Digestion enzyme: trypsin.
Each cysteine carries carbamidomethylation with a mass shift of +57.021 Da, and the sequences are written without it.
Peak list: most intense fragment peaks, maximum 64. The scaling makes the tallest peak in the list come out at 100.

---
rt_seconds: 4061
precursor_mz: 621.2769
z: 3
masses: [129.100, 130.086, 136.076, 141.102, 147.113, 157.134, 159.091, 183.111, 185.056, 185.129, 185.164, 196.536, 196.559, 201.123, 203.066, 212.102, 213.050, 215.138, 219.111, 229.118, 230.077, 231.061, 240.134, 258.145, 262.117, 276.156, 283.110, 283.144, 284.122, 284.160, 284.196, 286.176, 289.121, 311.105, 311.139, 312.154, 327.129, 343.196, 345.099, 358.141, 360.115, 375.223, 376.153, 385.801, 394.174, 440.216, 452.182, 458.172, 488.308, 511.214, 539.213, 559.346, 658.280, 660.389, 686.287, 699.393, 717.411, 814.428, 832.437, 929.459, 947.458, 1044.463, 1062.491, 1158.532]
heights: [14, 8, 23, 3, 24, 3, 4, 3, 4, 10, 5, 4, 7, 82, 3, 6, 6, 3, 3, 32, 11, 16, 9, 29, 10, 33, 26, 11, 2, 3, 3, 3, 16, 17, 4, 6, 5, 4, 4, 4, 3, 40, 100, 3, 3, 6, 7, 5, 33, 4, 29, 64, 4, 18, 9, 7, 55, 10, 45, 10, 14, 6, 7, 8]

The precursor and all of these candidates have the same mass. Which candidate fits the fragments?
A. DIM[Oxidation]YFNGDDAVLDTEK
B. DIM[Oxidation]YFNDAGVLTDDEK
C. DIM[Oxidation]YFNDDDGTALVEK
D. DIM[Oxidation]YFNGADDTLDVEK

Best fit: C

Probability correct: 99%
Annotated peaks: y1 147.113, y2 276.156, y3 375.223, y4 488.308, y5 559.346, y6 660.389, y7 717.411, y8 832.437, y9 947.458, y10 1062.491, b2 229.118, b3 376.153, b4 539.213, b5 686.287, y1-NH3 130.086, y2-H2O 258.145, y7-H2O 699.393, y8-H2O 814.428, y9-H2O 929.459, y11-H2O 1158.532, b3-CH4SO 312.154, b3-H2O 358.141, a2 201.123, internal AL-CO 157.134, internal AL 185.129, internal DD-CO 203.066, internal ND 230.077, internal DD 231.061, internal FN 262.117, internal M[Oxidation]Y-CO 283.110, internal YF-CO 283.144, internal ALV 284.196, internal TAL 286.176, internal M[Oxidation]Y 311.105, internal YF 311.139, internal GTAL 343.196, internal M[Oxidation]YF 458.172, imm. Y 136.076